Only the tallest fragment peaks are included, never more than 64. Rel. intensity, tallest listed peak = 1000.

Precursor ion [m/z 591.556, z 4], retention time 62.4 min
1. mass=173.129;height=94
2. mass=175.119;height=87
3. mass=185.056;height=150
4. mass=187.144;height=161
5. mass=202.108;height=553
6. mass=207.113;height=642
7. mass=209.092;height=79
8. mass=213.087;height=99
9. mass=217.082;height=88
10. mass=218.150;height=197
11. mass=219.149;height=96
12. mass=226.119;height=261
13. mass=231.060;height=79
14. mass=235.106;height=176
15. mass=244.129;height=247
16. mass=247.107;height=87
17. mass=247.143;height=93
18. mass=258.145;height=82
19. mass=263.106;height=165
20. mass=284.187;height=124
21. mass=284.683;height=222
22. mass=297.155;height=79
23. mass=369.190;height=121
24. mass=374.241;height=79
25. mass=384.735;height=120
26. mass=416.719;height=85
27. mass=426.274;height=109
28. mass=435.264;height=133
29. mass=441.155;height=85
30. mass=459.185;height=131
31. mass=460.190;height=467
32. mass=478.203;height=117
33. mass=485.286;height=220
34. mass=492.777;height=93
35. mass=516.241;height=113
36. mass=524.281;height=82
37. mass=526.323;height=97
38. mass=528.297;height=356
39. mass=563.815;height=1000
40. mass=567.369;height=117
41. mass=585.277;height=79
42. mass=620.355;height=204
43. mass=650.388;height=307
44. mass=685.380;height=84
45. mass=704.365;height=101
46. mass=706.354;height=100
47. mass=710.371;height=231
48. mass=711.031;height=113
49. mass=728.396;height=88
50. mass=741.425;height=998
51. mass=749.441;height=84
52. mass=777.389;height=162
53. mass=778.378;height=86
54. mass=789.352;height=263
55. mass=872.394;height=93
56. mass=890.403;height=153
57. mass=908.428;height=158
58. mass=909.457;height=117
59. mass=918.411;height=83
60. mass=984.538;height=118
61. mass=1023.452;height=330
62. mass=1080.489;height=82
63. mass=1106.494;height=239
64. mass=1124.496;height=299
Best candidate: AYSLRDAMN(+0.98)TLAADKPQAAGVAK
Assignment confidence: very high, 99%
Alternative assignments: none
Modified residues: deamidation on N9
Chemical formula: C101H167N29O34S
Calculated monoisotopic mass: 2362.1951 Da
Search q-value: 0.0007
From protein: Extrinsic protein in photosystem II (Esi_0099_0089, D8LUC2)
Residues: 152-174
Annotation: a2 = 207.113; internal N(+0.98)T = 217.082; y2 = 218.150; internal PQ = 226.119; b2 = 235.106; internal DK = 244.129; internal PQA = 297.155; y4 = 374.241; y9(2+) = 435.264; y10(2+) = 492.777; internal PQAAGV = 524.281; y11(2+) = 528.297; y12(2+) = 563.815; y13(2+) = 620.355; b6 = 706.354; y21(3+) = 710.371; y15(2+) = 728.396; y8 = 741.425; b7 = 777.389; b8 = 908.428; y10 = 984.538; b9 = 1023.452; b10-H2O = 1106.494; b10 = 1124.496

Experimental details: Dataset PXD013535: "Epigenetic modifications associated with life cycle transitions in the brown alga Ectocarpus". This one is from Ectocarpus siliculosus. Proteins were proteolysed with trypsin. Instrument used: Q Exactive HF-X. Fragmentation used: HCD.